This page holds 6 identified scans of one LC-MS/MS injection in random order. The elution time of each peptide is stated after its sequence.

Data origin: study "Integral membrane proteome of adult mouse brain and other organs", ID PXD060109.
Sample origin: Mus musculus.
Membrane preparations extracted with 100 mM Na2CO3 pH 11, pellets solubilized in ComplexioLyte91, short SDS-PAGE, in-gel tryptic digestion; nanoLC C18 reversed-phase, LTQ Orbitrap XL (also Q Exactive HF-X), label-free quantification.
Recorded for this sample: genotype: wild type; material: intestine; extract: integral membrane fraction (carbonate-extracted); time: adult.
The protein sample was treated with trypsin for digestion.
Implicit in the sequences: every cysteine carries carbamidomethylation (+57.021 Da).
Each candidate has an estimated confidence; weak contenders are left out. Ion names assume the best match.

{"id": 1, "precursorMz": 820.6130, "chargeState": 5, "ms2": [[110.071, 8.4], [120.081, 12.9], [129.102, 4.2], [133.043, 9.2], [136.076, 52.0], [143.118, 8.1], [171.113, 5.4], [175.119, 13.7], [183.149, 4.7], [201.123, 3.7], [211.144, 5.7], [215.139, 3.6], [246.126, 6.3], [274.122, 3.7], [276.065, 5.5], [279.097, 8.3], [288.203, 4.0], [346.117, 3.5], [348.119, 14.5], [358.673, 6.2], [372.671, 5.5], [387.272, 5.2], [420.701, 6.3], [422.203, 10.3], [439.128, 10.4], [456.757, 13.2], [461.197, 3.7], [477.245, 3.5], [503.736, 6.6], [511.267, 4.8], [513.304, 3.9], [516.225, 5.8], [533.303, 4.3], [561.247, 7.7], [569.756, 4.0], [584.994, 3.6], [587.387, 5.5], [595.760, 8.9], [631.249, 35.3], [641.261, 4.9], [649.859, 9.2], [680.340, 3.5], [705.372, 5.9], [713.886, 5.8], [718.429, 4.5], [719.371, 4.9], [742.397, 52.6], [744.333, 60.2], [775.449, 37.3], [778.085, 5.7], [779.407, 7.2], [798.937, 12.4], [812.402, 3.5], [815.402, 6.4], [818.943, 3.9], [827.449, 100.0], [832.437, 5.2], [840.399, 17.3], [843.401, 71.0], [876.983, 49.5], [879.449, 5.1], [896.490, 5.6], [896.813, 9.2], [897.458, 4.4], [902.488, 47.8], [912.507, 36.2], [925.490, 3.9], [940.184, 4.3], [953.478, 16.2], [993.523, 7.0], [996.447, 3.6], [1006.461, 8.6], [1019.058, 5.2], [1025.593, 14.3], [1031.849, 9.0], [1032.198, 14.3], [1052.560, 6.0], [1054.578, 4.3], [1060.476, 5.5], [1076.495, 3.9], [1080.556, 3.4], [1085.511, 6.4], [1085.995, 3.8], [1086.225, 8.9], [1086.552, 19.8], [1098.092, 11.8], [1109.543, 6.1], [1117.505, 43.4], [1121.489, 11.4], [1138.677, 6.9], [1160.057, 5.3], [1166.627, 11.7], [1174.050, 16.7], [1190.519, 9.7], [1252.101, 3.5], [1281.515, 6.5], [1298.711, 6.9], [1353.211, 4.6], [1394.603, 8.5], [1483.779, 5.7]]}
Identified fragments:
827.449,y15 2+
843.401,b7
744.333,b6
742.397,y13 2+
136.076,immonium Y
876.983,y16 2+
902.488,y25 3+
1117.505,b19 2+
775.449,y7
912.507,y8
631.249,b5
1086.552,y29 3+ 13C
1174.050,b20 2+
1025.593,y9
175.119,y1
456.757,y8 2+
798.937,y14 2+
1098.092,y21 2+
1166.627,y22 2+
1121.489,b9
439.128,internal-YDC
422.203,b7 2+
133.043,immonium C(cam)
649.859,y11 2+
1086.225,y29 3+
1006.461,b8
1394.603,b11
110.071,immonium H
279.097,internal-YD
143.118,internal-GI-CO
561.247,b9 2+
779.407,b7-CH4SO
993.523,y27 3+
1298.711,y11
1138.677,y10
503.736,b8 2+
1281.515,b10
815.402,a7
246.126,internal-CL-CO
705.372,y12-NH3 2+
516.225,b4
713.886,y12 2+
1483.779,y13
211.144,internal-LP
778.085,y22 3+
372.671,b6 2+
1060.476,b18 2+
587.387,y5
276.065,internal-DC
171.113,internal-GI
387.272,y3
1019.058,y19 2+
832.437,y23 3+
641.261,b10 2+
511.267,internal-PLYH
183.149,internal-LP-CO
1353.211,y25 2+
718.429,y6
1054.578,y20 2+
940.184,y26 3+
288.203,y2
818.943,y15-NH3 2+
513.304,y9 2+
201.123,internal-TV
274.122,internal-CL
584.994,y16 3+
996.447,b16 2+
1252.101,b22 2+
346.117,internal-GQC
680.340,b6-CH4SO
Putative IDs:
* M[Oxidation]RPDDIVYDCLPLYHSAGNIVGIGQCLLHGMTVVIR 0.99
tR = 141.9 min

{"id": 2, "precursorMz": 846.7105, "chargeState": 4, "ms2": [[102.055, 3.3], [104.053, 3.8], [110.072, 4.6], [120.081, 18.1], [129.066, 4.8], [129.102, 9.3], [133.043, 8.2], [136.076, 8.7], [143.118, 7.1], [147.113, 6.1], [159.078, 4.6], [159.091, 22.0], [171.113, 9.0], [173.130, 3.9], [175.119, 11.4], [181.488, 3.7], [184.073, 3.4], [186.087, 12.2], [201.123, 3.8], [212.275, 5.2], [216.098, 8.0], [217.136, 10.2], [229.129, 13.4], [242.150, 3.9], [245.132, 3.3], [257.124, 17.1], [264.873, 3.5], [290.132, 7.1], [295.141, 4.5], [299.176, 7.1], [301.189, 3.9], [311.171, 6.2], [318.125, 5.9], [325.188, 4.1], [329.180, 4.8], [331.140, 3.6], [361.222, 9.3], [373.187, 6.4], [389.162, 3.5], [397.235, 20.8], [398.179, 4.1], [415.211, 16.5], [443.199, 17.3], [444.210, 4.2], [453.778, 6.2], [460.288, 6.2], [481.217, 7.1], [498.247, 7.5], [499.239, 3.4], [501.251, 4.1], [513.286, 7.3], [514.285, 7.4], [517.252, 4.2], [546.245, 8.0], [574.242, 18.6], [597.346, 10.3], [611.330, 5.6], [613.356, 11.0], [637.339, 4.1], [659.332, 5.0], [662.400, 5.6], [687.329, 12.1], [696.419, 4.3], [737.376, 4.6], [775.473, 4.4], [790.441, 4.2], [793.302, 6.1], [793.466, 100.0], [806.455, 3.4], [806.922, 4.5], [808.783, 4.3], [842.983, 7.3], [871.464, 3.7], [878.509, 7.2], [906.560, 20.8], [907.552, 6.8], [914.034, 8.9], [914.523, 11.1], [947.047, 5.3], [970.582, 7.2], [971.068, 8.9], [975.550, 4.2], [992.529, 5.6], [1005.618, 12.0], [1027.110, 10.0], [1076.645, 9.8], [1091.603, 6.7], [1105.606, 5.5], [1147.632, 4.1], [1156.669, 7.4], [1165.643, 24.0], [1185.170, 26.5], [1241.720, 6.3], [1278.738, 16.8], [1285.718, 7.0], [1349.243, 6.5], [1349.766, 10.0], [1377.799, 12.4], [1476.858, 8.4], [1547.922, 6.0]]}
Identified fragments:
793.466,y7
1185.170,y22 2+
1165.643,y10
159.091,immonium W
906.560,y8
397.235,y7 2+
574.242,b6
443.199,b5
257.124,b4
1278.738,y11
415.211,a5
229.129,a4
1377.799,y12
186.087,b3
687.329,b7
1005.618,y9
175.119,y1
597.346,y5
217.136,internal-ML-CO
1027.110,y19 2+
1076.645,y20 2+
361.222,y3
171.113,internal-LG
914.034,y17 2+
1476.858,y13
133.043,immonium C(cam)
216.098,internal-GAS
546.245,a6
1156.669,y21 2+
842.983,y15 2+
878.509,y16 2+
970.582,y18 2+
143.118,internal-LG-CO
290.132,internal-WM-CO
299.176,y5 2+
1349.243,y26 2+
373.187,internal-CVL
1241.720,y23 2+
453.778,y8 2+
460.288,y4
1547.922,y14
318.125,internal-WM
659.332,a7
129.066,b2
329.180,internal-LGAS
110.072,immonium H
775.473,y7-H2O
696.419,y6
790.441,y22 3+
1147.632,y10-H2O
242.150,internal-LGA
173.130,internal-SL-CO
104.053,immonium M
201.123,internal-SL
331.140,internal-LGC
389.162,internal-AWM
245.132,internal-ML
Putative IDs:
* AGGAWMLGASLGCVLLAAHAVVLCVLPVHVSVR 0.99
tR = 149.9 min

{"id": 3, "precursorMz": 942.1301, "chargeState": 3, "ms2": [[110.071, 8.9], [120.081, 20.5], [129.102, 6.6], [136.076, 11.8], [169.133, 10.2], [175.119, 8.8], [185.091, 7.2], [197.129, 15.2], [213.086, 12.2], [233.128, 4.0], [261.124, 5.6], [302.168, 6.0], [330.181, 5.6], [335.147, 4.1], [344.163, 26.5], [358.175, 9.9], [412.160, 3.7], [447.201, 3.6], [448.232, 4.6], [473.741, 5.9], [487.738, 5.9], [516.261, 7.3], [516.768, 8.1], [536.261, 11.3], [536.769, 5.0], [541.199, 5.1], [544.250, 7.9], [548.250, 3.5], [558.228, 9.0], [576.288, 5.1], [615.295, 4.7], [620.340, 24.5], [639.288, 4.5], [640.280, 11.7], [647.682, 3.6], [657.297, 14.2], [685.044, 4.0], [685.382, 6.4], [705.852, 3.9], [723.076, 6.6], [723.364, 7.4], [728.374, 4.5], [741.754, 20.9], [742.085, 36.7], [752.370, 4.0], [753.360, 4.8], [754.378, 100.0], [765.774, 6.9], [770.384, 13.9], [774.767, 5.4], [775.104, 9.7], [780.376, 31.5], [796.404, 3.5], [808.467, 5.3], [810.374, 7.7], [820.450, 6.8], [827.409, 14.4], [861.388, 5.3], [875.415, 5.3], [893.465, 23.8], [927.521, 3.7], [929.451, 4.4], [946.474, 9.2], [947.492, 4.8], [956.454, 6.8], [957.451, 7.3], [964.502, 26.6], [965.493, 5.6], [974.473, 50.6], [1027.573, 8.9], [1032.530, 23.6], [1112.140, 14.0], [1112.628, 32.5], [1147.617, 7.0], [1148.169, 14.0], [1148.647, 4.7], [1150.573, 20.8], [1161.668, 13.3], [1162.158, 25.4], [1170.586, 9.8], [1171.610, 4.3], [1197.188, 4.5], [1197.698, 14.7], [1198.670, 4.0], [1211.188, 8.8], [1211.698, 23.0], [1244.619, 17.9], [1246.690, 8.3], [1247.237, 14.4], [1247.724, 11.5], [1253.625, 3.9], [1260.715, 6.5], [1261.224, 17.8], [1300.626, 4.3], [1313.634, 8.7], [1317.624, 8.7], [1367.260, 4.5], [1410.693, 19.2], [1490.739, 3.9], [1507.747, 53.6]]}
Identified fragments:
754.378,y12 2+
1507.747,y12
974.473,b8
780.376,y6
964.502,y8
344.163,internal-PVM[Oxidation]
893.465,y7
1150.573,y9
120.081,immonium F
1410.693,y11
197.129,internal-PV
827.409,b7
657.297,b5
770.384,b6
136.076,immonium Y
640.280,b5-NH3
536.261,b9 2+
169.133,internal-PV-CO
358.175,internal-PPY
1170.586,b10
946.474,a8
558.228,b4
110.071,immonium H
175.119,y1
1313.634,y10
1317.624,b11
544.250,internal-PPYW
810.374,b7-NH3
723.364,y5
957.451,b8-NH3
956.454,b8-H2O
487.738,b8 2+
261.124,internal-PY
576.288,y4
541.199,b4-NH3
753.360,b6-NH3
615.295,internal-PPYWA
448.232,y3
639.288,b5-H2O
728.374,internal-PPYWAL
335.147,y2
233.128,internal-PY-CO
752.370,b6-H2O
1253.625,b11-CH4SO
705.852,y11 2+
1490.739,y12-NH3
412.160,b3-NH3
447.201,internal-PYW
Putative IDs:
* QYHEVIGFPVM[Oxidation]PPYWALGFQLCR 0.99
Probably mixed in: SRPVLQVFVHGESLRSFLIGVVVPDPDSLPSFAAK, charge 4, m/z 941.77; its peaks: y6 620.340, y8 820.450, y10 1032.530, y12 1244.619
tR = 137.3 min

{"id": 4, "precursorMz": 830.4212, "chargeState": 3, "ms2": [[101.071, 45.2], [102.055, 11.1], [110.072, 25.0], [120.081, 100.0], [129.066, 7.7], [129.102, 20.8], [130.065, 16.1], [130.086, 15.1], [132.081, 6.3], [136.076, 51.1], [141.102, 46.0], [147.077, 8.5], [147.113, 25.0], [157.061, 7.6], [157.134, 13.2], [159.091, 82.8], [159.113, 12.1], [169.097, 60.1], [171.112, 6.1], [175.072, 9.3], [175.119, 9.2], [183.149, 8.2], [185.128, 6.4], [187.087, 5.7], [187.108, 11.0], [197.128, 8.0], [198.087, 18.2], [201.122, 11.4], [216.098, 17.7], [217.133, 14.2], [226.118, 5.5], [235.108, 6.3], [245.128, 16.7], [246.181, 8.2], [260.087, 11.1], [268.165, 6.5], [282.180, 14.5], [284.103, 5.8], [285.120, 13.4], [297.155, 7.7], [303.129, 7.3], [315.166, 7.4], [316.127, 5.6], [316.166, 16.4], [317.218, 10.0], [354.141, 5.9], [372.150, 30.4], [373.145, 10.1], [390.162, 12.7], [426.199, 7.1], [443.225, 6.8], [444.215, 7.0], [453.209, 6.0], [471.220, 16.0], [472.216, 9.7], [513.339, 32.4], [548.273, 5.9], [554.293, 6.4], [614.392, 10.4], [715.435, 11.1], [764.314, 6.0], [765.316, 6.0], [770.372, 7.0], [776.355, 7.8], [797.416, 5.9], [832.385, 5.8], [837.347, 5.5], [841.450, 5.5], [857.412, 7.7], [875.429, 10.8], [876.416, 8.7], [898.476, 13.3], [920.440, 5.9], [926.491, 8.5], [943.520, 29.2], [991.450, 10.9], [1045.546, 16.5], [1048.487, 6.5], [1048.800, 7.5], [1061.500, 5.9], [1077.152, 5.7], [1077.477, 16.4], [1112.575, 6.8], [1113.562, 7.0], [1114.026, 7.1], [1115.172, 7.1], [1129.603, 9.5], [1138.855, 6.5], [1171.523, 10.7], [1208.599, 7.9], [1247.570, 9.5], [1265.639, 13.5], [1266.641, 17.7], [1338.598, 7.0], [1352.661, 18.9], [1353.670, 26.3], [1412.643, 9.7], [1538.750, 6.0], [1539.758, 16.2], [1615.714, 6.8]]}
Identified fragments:
120.081,immonium F
159.091,immonium W
101.071,immonium Q
513.339,y5
943.520,y9
147.113,y1
129.102,y1-H2O
130.086,y1-NH3
159.113,y3 2+
715.435,y7
102.055,immonium E
875.429,b9
614.392,y6
317.218,y3
472.216,internal-GEVW
1247.570,b12
1129.603,y10
926.491,y9-NH3
246.181,y2
776.355,b8
297.155,b4-H2O
857.412,b9-H2O
315.166,b4
426.199,b5-NH3
1112.575,y10-NH3
443.225,b5
268.165,internal-PVA
171.112,b2
1061.500,b10
Putative IDs:
* LGSGQFGEVWEGLWNNTTPVAVK 0.99
Probably mixed in: SSQSVFPALSGDFFTYADRDDHYWSGYFTSRPFYK, charge 5, m/z 829.78; its peaks: b2 175.072, b3 303.129, b4 390.162, y4 554.293, y7 898.476, y8 1045.546, y10 1265.639, y11 1352.661, y12 1538.750
tR = 136.2 min

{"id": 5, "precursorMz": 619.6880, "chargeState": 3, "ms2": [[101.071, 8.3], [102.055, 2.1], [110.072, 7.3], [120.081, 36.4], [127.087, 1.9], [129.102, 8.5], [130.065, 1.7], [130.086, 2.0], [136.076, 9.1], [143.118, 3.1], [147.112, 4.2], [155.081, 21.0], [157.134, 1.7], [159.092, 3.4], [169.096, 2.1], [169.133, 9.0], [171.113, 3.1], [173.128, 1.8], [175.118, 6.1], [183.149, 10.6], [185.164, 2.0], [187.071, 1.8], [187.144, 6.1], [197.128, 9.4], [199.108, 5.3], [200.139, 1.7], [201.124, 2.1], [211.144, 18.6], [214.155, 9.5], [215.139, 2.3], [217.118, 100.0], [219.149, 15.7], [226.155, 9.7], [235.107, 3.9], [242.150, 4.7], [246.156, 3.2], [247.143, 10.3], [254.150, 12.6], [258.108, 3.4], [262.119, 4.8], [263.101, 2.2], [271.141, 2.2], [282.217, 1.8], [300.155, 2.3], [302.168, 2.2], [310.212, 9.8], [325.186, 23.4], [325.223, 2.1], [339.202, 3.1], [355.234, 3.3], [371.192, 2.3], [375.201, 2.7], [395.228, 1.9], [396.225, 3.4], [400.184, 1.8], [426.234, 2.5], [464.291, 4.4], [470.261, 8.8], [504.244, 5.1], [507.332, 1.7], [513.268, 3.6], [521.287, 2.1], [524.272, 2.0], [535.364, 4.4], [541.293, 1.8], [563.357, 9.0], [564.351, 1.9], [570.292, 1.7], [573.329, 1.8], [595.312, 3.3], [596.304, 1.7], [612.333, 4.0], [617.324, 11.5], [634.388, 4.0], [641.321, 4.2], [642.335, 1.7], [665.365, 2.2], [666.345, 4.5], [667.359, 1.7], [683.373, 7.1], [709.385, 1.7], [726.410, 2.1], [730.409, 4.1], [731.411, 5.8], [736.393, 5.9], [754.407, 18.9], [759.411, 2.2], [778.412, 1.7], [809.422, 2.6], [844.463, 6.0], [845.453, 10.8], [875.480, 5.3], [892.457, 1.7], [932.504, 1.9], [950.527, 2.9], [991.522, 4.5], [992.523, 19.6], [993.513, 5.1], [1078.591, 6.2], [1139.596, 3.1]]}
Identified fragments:
217.118,y2
325.186,internal-PVQ
754.407,b8
254.150,internal-VPG
310.212,internal-PLV
214.155,a2
563.357,internal-PLVPGV
470.261,y5
101.071,a1
683.373,b7
1078.591,b11
736.393,b8-H2O
199.108,y2-H2O
242.150,b2
666.345,b7-NH3
634.388,internal-PVQPLV
612.333,b6
258.108,internal-GEA
396.225,internal-APVQ
355.234,b3
595.312,b6-NH3
339.202,internal-QPL
950.527,b10
300.155,internal-LGE
371.192,internal-LGEA
665.365,b7-H2O
102.055,y1-H2O
726.410,a8
524.272,b5-NH3
395.228,b4-NH3
541.293,b5
Putative IDs:
* QILGEAAAPVQPLVPGVPT 0.99
Probably mixed in: VFFNILEEAR, charge 2, m/z 619.33; its peaks: y1 175.118, y2 246.156, b2 247.143, y3 375.201, y4 504.244, y5 617.324, y6 730.409, y8 991.522
tR = 122.2 min

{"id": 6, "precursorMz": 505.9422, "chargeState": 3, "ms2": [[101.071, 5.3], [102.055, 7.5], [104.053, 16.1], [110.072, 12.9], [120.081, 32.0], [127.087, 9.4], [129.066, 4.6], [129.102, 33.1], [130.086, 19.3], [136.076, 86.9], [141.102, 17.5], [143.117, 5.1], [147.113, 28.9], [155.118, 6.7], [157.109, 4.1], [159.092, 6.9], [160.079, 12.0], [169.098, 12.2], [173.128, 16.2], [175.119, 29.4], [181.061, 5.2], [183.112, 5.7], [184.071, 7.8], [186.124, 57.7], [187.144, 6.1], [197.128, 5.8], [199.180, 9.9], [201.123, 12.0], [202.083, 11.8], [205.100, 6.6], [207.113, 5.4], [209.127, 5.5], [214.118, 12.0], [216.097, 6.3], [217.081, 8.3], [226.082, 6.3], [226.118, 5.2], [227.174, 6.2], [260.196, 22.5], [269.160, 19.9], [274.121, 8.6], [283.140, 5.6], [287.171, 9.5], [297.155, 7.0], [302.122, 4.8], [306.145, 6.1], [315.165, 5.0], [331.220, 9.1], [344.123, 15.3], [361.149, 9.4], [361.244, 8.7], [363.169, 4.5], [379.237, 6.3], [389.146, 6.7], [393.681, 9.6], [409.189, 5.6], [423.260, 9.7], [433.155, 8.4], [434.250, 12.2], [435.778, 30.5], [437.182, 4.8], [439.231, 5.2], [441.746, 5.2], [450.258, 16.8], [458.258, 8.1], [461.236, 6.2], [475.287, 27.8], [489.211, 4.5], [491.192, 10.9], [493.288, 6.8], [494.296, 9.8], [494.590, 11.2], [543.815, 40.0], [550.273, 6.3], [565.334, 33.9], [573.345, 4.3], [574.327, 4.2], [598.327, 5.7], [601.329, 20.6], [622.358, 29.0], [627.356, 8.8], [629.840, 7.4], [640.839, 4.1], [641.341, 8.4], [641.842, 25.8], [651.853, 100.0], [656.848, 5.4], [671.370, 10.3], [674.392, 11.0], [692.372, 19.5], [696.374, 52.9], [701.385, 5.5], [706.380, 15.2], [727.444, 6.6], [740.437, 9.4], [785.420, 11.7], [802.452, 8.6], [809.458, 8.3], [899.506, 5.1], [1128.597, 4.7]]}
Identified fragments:
651.853,y11 2+
186.124,a2
543.815,y9 2+
435.778,y7 2+
175.119,y1
601.329,y10 2+
214.118,b2
287.171,a3
740.437,y6-NH3
331.220,y2
627.356,y5-NH3
433.155,internal-TDTD
102.055,immonium E
297.155,b3-H2O
493.288,y8 2+
379.237,y6 2+
701.385,y12 2+
315.165,b3
573.345,y4
157.109,y1-H2O
Putative IDs:
* NVTDTDILALERR 0.99
Probably mixed in: GGSLMAAYLK, charge 2, m/z 505.77; its peaks: y1 147.113, b3 202.083, y2 260.196, y3 423.260, y4 494.296, y5 565.334, y6 696.374, y7 809.458
tR = 88.2 min